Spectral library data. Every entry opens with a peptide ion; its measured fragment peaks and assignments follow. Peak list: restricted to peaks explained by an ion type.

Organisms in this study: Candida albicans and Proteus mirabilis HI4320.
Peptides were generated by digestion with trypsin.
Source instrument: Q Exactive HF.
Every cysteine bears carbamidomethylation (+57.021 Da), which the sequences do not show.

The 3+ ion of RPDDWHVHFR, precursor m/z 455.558
120.081|43.2% imm F
157.108|14.4% y1-H2O
158.093|10.9% y1-NH3
159.091|29.9% imm W
175.119|62.0% y1
237.135|37.1% b2-NH3
254.160|9.5% b2
305.162|10.6% y2-NH3
322.188|35.1% y2
328.112|11.3% internal-PDD
352.162|9.5% b3-NH3
369.189|28.8% b3
442.218|15.3% y3-NH3
459.247|71.4% y3
467.188|22.8% b4-NH3
484.214|100.0% b4
558.317|67.7% y4
670.292|17.3% b5
695.373|21.5% y5
How sure: almost certain, 99%

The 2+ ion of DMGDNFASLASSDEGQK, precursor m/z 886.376
120.081|26.2% imm F
129.103|21.4% y1-H2O
130.087|11.0% y1-NH3
147.113|22.4% y1
159.077|8.1% internal-AS
173.056|11.6% internal-GD
186.087|11.8% internal-GQ
219.080|74.8% a2
230.077|15.0% internal-DN
234.124|15.5% internal-NF-CO
247.075|36.2% b2
257.160|10.0% y2-H2O
258.145|15.5% y2-NH3
262.119|18.3% internal-NF
275.172|8.4% y2
287.101|23.5% internal-GDN
302.098|9.1% internal-DEG
304.096|26.7% b3
332.193|76.7% y3
377.145|9.6% internal-DNF
401.114|11.3% b4-H2O
418.141|11.5% internal-MGDN
419.126|20.0% b4
434.168|10.8% internal-GDNF
443.226|21.4% y4-H2O
461.237|69.2% y4
516.139|31.2% b5-NH3
533.169|19.0% b5
576.263|31.8% y5
663.304|40.7% y6
680.233|23.7% b6
750.327|91.4% y7
803.353|9.5% y8-H2O
821.365|100.0% y8
934.451|44.4% y9
1021.484|71.2% y10
1074.507|9.9% y11-H2O
1092.518|66.2% y11
1239.594|16.8% y12
How sure: almost certain, 99%

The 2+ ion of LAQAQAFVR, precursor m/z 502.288
120.081|100.0% imm F
157.134|28.2% a2
158.092|24.5% y1-NH3
175.119|80.3% y1
185.128|15.3% b2
271.139|11.4% internal-AQA
492.292|19.7% y4
495.252|12.7% b5-NH3
620.349|23.6% y5
691.389|41.9% y6
819.441|19.5% y7
How sure: almost certain, 99%